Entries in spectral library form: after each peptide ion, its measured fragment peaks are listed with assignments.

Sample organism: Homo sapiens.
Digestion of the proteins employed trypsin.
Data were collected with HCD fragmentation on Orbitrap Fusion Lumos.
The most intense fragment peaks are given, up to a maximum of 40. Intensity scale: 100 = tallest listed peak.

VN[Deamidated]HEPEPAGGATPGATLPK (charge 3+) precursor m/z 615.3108
<pre>
227.101;6 [internal-EP]
244.164;12 [y2]
287.133;4 [internal-GGAT]
342.206;39 [y7++]
352.160;5 [b3]
392.729;11 [y8++]
402.677;18 [b7++]
422.237;7
438.195;7 [b8++]
440.248;10 [internal-PGATL]
466.706;8 [b9++]
476.263;5 [y11-H2O++]
481.201;20 [b4]
495.217;27 [b10++]
501.270;6
516.738;5
530.735;18 [b11++]
560.308;7 [y13-H2O++]
569.313;9 [y13++]
581.259;12 [b12++]
586.352;10 [y6]
589.290;5
606.319;10
609.303;9 [precursor-H2O+++]
683.404;100 [y7]
705.311;9
707.295;33 [b6]
784.451;23 [y8]
855.487;5 [y9]
875.383;14 [b8]
912.509;6 [y10]
932.405;7 [b9]
951.519;7 [y11-H2O]
969.530;26 [y11]
989.426;16 [b10]
1001.530;5
1040.565;6 [y12]
1060.463;19 [b11]
1143.501;4 [b12-H2O]
1161.510;10 [b12]
</pre>
Certainty: probable

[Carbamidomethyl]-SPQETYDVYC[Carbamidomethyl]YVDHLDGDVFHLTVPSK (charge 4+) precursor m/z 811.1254
<pre>
214.117;14 [a2]
242.112;11 [b2]
331.195;52 [y3]
391.229;17 [y7++]
499.211;18 [b4]
514.296;14 [y9++]
531.310;18 [y5]
600.258;13 [b5]
644.392;24 [y6]
746.843;13
755.686;12 [y19+++]
771.103;12
771.352;11
775.105;45 [y26++++]
775.356;100 [y26++++ 13C]
775.607;53 [y26++++ 13C2]
778.354;11
778.606;15
781.450;17 [y7]
799.864;14
800.113;30
800.362;17
806.865;26 [precursor-NH3++++]
807.116;20 [precursor-NH3++++ 13C]
827.051;11 [y21+++]
827.386;19 [y21+++ 13C]
840.416;21 [y15++]
878.346;20 [b7]
881.406;17 [y22+++]
915.421;34
952.432;11
958.434;24
971.477;21 [y17++]
977.412;18 [b8]
995.116;21
1033.137;11 [y26+++]
1051.494;23 [y18++]
1107.939;11 [b18++]
1133.026;30 [y19++]
1240.573;23
</pre>
Certainty: probable

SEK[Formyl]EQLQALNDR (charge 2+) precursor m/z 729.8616
<pre>
129.101;15
143.117;9
173.127;14
175.118;21 [y1]
189.086;17 [a2]
203.101;9
217.080;20 [b2]
234.107;14
258.144;10 [internal-EK[Formyl]-CO]
286.138;27 [internal-EK[Formyl]]
290.143;10 [y2]
373.170;50 [b3]
404.186;50 [y3]
414.196;22 [internal-K[Formyl]EQ]
483.236;15
484.201;9 [b4-H2O]
502.211;35 [b4]
511.231;10
517.270;43 [y4]
527.280;14 [internal-K[Formyl]EQL]
543.231;10
588.307;82 [y5]
612.250;17
613.307;11 [y10-NH3++]
621.823;14 [y10++]
630.267;24 [b5]
699.336;16 [y6-NH3]
716.364;100 [y6]
743.353;22 [b6]
829.448;77 [y7]
940.485;15 [y8-NH3]
942.451;13 [b8]
947.477;26
957.506;75 [y8]
1069.533;12
1072.493;9
1086.546;75 [y9]
1129.506;12
1185.591;12
1242.631;25 [y10]
</pre>
Certainty: probable